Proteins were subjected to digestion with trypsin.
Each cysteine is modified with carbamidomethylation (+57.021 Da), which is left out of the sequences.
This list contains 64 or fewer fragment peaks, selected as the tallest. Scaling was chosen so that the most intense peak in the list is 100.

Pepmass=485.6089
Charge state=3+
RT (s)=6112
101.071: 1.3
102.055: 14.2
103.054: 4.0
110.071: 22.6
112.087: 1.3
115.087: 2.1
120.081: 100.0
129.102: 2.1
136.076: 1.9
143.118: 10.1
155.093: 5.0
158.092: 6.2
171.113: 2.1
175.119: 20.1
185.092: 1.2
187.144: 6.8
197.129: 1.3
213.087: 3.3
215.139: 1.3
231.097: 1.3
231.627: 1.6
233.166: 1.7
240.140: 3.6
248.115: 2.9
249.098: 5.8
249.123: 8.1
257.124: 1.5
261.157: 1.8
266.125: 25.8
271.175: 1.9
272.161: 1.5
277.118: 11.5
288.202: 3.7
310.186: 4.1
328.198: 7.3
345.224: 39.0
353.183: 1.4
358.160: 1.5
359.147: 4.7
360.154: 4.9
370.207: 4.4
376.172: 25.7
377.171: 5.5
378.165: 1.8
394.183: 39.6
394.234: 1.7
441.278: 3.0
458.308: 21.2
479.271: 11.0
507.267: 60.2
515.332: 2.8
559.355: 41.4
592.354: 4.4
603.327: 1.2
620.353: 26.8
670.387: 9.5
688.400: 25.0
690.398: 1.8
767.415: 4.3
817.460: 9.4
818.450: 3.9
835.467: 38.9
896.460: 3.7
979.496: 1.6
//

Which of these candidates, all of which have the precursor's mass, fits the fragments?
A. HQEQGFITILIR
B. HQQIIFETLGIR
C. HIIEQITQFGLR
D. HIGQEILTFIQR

Pick B, HQQIIFETLGIR. The number of matched b and y ions is 3 for A, 13 for B, 5 for C and 1 for D.

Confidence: 99%
Annotation: 101.071 = imm(Q) | 102.055 = imm(E) | 110.071 = imm(H) | 112.087 = imm(R-NH3) | 120.081 = imm(F) | 143.118 = int(LG-CO) | 158.092 = y1-NH3 | 171.113 = int(LG) | 175.119 = y1 | 187.144 = int(TL-CO) | 197.129 = int(TL-H2O) | 213.087 = int(ET-H2O) | 215.139 = int(TL) | 231.097 = int(ET) | 233.166 = int(IF-CO) | 248.115 = b2-H2O | 249.098 = b2-NH3 | 249.123 = int(FE-CO) | 257.124 = int(QQ) | 261.157 = int(IF) | 266.125 = b2 | 271.175 = y2-NH3 | 272.161 = int(TLG) | 277.118 = int(FE) | 288.202 = y2 | 328.198 = y3-NH3 | 345.224 = y3 | 360.154 = int(FET-H2O) | 370.207 = int(QQI) | 376.172 = b3-H2O | 378.165 = int(FET) | 394.183 = b3 | 441.278 = y4-NH3 | 458.308 = y4 | 479.271 = a4 | 507.267 = b4 | 559.355 = y5 | 592.354 = a5 | 603.327 = b5-NH3 | 620.353 = b5 | 670.387 = y6-H2O | 688.400 = y6 | 767.415 = b6 | 817.460 = y7-H2O | 835.467 = y7 | 896.460 = b7 | 979.496 = b8-H2O